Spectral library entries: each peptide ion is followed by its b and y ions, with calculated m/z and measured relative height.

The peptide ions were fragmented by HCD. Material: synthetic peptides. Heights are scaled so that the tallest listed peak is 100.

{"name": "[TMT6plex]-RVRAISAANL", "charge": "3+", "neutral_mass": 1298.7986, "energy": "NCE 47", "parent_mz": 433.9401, "ms2": [[983.631,5,"b7"],[912.594,7,"b6"],[584.859,4,"b9^2"],[527.838,15,"b8^2"],[492.319,55,"b7^2"],[485.340,10,"b2"],[456.801,100,"b6^2"],[413.285,32,"b5^2"],[386.271,18,"b1"],[356.743,36,"b4^2"],[321.224,40,"b3^2"],[246.145,4,"y2"],[193.639,7,"b1^2"],[132.102,49,"y1"]]}

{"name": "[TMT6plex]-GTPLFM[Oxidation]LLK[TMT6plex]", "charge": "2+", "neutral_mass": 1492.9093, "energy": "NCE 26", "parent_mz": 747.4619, "ms2": [[1118.648,23,"b8"],[1106.684,64,"y7"],[1005.564,15,"b7"],[896.548,9,"y5"],[892.480,8,"b6"],[749.479,14,"y4"],[745.445,21,"b5"],[604.370,8,"y8^2"],[602.444,16,"y3"],[598.376,18,"b4"],[553.846,22,"y7^2"],[489.360,18,"y2"],[388.239,100,"b2"],[376.276,59,"y1"],[287.192,12,"b1"]]}

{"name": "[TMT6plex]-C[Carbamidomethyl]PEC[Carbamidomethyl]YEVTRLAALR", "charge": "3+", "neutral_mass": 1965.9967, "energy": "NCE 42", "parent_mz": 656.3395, "ms2": [[1167.501,1,"b7"],[1068.433,8,"b6"],[939.390,6,"b5"],[896.950,3,"b13^2"],[840.408,3,"b12^2"],[804.889,7,"b11^2"],[800.510,1,"y7"],[789.409,21,"y13^2"],[776.327,21,"b4"],[769.371,2,"b10^2"],[740.882,2,"y12^2"],[712.829,5,"b9^2"],[676.361,8,"y11^2"],[616.296,33,"b3"],[596.346,3,"y10^2"],[543.361,19,"y5"],[514.814,2,"y9^2"],[487.254,2,"b2"],[450.293,17,"y8^2"],[430.277,16,"y4"],[400.759,3,"y7^2"],[390.201,87,"b1"],[359.240,9,"y3"],[350.235,3,"y6^2"],[288.203,6,"y2"],[272.184,1,"y5^2"],[175.119,100,"y1"]]}

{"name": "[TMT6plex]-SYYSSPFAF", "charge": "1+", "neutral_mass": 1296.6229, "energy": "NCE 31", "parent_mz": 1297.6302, "ms2": [[1132.551,32,"b8"],[1061.514,38,"b7"],[914.446,4,"b6"],[817.393,100,"b5"],[730.361,90,"b4"],[643.329,68,"b3"],[568.277,3,"y5"],[481.245,10,"y4"],[480.266,50,"b2"],[317.202,24,"b1"]]}